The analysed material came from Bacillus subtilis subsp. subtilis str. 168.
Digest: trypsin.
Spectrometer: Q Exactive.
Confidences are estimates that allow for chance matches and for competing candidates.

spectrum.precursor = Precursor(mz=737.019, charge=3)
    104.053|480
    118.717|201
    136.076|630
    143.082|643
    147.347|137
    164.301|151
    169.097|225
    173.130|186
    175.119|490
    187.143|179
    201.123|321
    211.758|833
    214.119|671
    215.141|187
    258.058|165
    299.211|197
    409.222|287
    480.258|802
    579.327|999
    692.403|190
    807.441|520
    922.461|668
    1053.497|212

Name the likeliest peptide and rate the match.
AAALTEADADLNMDDIVAYAR, firm, 99%

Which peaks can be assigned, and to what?
175.119 is y1, 409.222 is y3, 480.258 is y4, 579.327 is y5, 692.403 is y6, 807.441 is y7, 922.461 is y8, 1053.497 is y9, 143.082 is b2, 214.119 is b3, 187.143 is int. LT-CO, 215.141 is int. LT, 104.053 is immonium M, 136.076 is immonium Y